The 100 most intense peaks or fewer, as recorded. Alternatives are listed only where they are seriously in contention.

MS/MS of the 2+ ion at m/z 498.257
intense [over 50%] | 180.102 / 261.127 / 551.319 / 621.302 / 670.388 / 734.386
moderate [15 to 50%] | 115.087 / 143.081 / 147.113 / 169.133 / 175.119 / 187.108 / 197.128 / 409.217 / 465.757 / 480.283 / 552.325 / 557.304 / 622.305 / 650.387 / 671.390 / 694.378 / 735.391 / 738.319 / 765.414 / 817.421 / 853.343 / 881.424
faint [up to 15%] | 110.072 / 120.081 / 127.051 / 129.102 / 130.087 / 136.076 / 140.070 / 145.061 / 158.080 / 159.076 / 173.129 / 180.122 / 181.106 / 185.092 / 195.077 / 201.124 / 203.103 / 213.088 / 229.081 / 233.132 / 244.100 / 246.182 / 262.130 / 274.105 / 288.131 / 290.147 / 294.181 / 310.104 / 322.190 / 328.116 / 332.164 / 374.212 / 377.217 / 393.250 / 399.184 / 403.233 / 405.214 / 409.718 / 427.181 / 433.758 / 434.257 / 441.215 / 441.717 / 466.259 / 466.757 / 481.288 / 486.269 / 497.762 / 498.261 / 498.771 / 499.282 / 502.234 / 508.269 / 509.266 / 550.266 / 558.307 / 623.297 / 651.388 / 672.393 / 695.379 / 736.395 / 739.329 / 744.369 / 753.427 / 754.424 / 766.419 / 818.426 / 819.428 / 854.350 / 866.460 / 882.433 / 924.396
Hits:
* ETDVASFVK, confident
Modified residues: none
Formula: C44H70N10O16
Monoisotopic mass: 994.4971 Da
Backbone bonds with an ion: 8 of 8
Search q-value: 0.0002
Neutral mass: 994.499 Da
Residues the ladder does not order: none
Ions assigned:
y1+: 147.113
y2+: 246.182
y3+: 393.250
y4+: 480.283
y5+: 551.319
y6+: 650.387
y7+: 765.414
y8+: 866.460
y1-H2O+: 129.102
y1-NH3+: 130.087
b2-H2O+: 213.088
b3-H2O+: 328.116
b4-H2O+: 427.181
a2+: 203.103
immonium F: 120.081
y4+ isotope: 481.288
y5+ isotope: 552.325
y6+ isotope: 651.388
y7+ isotope: 766.419
Probable second peptide in the scan: IM[Oxidation]IAM[Oxidation]LDR (2+), giving y1+ 175.119, b2+ 261.127, y2+ 290.147, b3+ 374.212, y3+ 403.233, y4+ 550.266, y5+ 621.302, y6+ 734.386, y7+ 881.424

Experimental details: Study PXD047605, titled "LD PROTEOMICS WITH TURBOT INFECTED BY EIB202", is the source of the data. Organism: Scophthalmus maximus. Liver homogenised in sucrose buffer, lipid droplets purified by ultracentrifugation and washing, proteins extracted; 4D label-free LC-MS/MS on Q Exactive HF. Sample conditions: material: liver lipid droplets; time: 48 hours post-injection; treatment: PBS injection (control). Digestion was done with trypsin. Instrument: Q Exactive HF, HCD.